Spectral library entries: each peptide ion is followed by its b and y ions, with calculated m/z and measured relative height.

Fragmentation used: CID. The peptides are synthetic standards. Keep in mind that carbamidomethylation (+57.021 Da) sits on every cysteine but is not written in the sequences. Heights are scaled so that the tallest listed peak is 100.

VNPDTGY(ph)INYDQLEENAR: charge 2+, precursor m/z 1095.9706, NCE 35
peak(360.199, 1) = y3
peak(489.242, 3) = y4
peak(618.284, 6) = y5
peak(731.368, 5) = y6
peak(827.297, 3) = b7
peak(859.427, 6) = y7
peak(883.375, 2) = y14(2+)
peak(940.381, 8) = b8
peak(974.454, 14) = y8
peak(989.415, 100) = y16(2+)
peak(1046.436, 14) = y17(2+)
peak(1054.424, 8) = b9
peak(1137.517, 7) = y9
peak(1217.487, 5) = b10
peak(1251.560, 17) = y10
peak(1332.514, 3) = b11
peak(1364.644, 9) = y11
peak(1460.573, 2) = b12
peak(1573.657, 3) = b13
peak(1607.674, 2) = y12
peak(1664.695, 5) = y13
peak(1702.700, 2) = b14
peak(1765.743, 4) = y14

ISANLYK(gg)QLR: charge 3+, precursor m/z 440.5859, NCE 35
peak(175.119, 2) = y1
peak(201.123, 6) = b2
peak(288.203, 4) = y2
peak(329.703, 9) = y4(2+)
peak(386.203, 3) = b4
peak(411.235, 9) = y5(2+)
peak(416.262, 9) = y3
peak(467.777, 4) = y6(2+)
peak(499.287, 4) = b5
peak(524.799, 4) = y7(2+)
peak(560.317, 36) = y8(2+)
peak(573.319, 3) = b9(2+)
peak(603.833, 100) = y9(2+)
peak(658.399, 7) = y4
peak(662.351, 1) = b6
peak(821.463, 3) = y5

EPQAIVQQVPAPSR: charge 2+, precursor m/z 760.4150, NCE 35
peak(359.204, 15) = y3
peak(430.241, 3) = y4
peak(527.294, 100) = y5
peak(539.282, 3) = b5
peak(626.362, 20) = y6
peak(638.351, 6) = b6
peak(647.367, 4) = y12(2+)
peak(695.894, 1) = y13(2+)
peak(754.421, 2) = y7
peak(882.479, 31) = y8
peak(894.468, 5) = b8
peak(981.548, 42) = y9
peak(993.536, 22) = b9
peak(1094.632, 7) = y10
peak(1161.626, 4) = b11
peak(1165.669, 3) = y11